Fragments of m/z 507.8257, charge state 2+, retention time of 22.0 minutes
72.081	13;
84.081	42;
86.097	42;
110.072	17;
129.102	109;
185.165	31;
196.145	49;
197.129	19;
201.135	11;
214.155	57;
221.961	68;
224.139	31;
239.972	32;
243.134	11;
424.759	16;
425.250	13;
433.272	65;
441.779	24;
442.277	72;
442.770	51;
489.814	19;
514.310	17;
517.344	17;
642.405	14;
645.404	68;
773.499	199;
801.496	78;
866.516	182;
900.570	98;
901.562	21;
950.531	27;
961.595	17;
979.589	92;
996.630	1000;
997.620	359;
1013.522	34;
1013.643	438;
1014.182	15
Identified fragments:
84.081  Imm-K-NH3
86.097  Imm-L/I
214.155  a2
224.139  b2-H2O
433.272  b7-H2O²⁺
442.277  b7²⁺
514.310  int KQRT
517.344  y4
645.404  y5
773.499  y6
866.516  b7-NH3
Match: QIKQRTKL (secure, 99%)
Precursor error: +2.2 ppm
Cleavages seen: 4 of 7
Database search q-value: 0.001
Species: Homo sapiens
Measured neutral mass: 1013.637 Da

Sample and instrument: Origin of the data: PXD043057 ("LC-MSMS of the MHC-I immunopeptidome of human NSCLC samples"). The sample was sourced from Homo sapiens. Take into account that no protease digestion was applied to these peptides. Recorded on orbitrap.